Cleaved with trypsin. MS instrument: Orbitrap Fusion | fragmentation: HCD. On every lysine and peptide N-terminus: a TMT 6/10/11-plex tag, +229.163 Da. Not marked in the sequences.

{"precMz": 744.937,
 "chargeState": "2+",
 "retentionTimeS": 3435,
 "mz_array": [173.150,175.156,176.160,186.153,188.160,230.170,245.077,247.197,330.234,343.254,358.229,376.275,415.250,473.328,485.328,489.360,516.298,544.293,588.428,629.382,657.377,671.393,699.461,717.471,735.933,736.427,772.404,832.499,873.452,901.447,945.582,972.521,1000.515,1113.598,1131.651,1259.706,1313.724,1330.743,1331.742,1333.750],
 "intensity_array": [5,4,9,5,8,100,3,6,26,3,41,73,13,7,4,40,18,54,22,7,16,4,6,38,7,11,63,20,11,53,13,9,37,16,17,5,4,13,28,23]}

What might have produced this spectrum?
QGEIDEVIK
Chance of being right: 0.99

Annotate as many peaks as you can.
ion	m/z
intact tag	230.170
int DE	245.077
a1+	330.234
b1+	358.229
y1+	376.275
b2+	415.250
y2+	489.360
a3+	516.298
b3+	544.293
y3+	588.428
a4+	629.382
b4+	657.377
y4-H2O+	699.461
y4+	717.471
precursor-H2O++	735.933
precursor-NH3++	736.427
b5+	772.404
y5+	832.499
a6+	873.452
b6+	901.447
y6+	945.582
a7+	972.521
b7+	1000.515
b8+	1113.598
y8+	1131.651

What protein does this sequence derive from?
Zormin, isoform J (zormin, M9PBJ1), residues 1937 to 1945 (other genes whose proteins hold it: 2).

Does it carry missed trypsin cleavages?
There are none.

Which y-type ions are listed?
y1, y2, y3, y4, y5, y6 and y8.

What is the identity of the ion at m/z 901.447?
For m/z 901.447, the assignment is b6+: the first 6 residues (QGEIDE), charge 1+.